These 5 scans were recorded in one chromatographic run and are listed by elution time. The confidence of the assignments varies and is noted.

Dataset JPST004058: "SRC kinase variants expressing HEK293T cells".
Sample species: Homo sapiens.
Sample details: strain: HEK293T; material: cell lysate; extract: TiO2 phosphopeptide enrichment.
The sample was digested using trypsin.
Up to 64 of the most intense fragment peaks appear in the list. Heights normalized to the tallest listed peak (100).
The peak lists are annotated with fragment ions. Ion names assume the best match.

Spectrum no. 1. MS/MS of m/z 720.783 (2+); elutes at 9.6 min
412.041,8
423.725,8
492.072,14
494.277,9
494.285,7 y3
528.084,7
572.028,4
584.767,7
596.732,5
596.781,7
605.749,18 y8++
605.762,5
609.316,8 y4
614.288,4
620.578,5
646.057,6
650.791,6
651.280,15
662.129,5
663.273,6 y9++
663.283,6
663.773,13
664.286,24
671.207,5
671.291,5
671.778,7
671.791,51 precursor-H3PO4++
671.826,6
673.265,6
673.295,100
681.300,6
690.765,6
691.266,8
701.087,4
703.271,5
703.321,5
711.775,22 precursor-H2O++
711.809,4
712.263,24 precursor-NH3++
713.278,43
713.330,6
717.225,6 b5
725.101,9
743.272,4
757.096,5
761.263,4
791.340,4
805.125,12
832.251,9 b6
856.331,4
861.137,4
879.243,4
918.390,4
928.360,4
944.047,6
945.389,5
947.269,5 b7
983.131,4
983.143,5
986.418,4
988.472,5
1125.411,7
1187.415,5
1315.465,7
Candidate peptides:
* DDY[Phospho]SRDDYRR	95%
* DDYS[Phospho]RDDYRR	5%
Elemental formula: C55H82N19O25P | Intensity explained: 24% | Bonds covered: 5 of 9 | Taxon: Homo sapiens | Observed mass: 1439.551 Da

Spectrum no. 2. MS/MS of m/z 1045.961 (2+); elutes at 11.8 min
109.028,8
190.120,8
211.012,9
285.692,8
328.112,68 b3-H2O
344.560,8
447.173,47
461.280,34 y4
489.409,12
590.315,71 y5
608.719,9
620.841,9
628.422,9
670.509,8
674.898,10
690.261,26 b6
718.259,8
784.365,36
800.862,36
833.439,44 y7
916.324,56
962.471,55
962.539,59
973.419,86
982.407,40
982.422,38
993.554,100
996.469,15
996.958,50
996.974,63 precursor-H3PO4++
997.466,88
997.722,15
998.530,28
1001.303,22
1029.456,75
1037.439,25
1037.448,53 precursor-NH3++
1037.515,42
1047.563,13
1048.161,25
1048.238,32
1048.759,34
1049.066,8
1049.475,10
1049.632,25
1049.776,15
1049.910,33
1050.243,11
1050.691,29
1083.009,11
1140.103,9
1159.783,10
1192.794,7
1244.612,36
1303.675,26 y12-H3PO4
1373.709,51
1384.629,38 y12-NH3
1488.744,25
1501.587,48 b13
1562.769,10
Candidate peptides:
* SEEEQSSSS[Phospho]VKKDETNVK	20%
* SEEEQSSS[Phospho]SVKKDETNVK	15%
* S[Phospho]EEEQSSSSVKKDETNVK	10%
* SEEEQSS[Phospho]SSVKKDETNVK	10%
Observed mass: 2089.907 Da

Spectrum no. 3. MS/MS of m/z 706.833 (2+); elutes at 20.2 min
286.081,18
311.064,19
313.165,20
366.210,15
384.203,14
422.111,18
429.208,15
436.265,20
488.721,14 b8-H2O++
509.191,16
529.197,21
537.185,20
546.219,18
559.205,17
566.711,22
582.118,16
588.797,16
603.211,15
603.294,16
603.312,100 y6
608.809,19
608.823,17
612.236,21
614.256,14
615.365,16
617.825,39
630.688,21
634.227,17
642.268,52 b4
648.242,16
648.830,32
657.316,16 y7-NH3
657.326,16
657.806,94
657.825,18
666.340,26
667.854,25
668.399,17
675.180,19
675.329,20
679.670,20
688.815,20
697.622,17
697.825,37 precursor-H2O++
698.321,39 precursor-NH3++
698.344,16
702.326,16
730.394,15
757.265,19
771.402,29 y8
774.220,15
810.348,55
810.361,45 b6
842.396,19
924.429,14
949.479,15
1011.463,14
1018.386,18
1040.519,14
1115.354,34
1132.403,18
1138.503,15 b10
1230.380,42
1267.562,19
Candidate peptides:
* RY[Phospho]ELPAPSSGQK	90%
Elemental formula: C58H94N17O22P | Intensity explained: 23% | Bonds covered: 3 of 11 | Taxon: Homo sapiens | Observed mass: 1411.651 Da

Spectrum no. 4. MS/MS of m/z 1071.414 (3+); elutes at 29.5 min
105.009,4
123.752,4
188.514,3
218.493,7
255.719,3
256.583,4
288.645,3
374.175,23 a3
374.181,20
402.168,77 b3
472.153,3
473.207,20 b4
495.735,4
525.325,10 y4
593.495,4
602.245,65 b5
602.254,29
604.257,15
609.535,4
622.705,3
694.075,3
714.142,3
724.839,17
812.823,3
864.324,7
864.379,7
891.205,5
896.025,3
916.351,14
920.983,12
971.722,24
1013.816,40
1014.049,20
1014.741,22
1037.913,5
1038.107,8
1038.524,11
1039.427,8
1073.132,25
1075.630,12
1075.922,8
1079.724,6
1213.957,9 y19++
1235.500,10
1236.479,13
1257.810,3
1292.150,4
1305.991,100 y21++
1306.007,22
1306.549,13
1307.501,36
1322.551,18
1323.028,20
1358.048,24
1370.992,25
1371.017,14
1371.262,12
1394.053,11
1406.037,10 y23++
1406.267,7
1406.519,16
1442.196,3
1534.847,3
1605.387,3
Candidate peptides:
* [Acetyl]-MEVAEPSS[Phospho]PTEEEEEEEEHS[Phospho]AEPRPR	40%
* [Acetyl]-MEVAEPSS[Phospho]PT[Phospho]EEEEEEEEHSAEPRPR	10%
* [Acetyl]-MEVAEPSSPT[Phospho]EEEEEEEEHS[Phospho]AEPRPR	5%
Observed mass: 3211.220 Da

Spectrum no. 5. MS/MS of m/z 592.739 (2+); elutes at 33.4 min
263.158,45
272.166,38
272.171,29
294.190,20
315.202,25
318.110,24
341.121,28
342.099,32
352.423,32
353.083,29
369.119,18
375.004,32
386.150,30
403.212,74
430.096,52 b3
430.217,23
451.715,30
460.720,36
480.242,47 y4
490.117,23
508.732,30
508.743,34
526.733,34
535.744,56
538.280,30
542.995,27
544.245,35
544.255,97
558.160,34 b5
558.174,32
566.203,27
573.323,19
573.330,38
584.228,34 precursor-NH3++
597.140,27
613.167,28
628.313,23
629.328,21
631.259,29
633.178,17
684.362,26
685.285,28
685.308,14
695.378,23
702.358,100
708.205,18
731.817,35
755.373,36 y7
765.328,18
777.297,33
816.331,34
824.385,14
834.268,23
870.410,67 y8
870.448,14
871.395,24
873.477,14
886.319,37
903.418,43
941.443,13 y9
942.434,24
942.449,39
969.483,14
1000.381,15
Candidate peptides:
* Y[Phospho]ADGAFADFK	90%
Elemental formula: C52H70N11O19P | Intensity explained: 14% | Bonds covered: 5 of 9 | Taxon: Homo sapiens | Observed mass: 1183.463 Da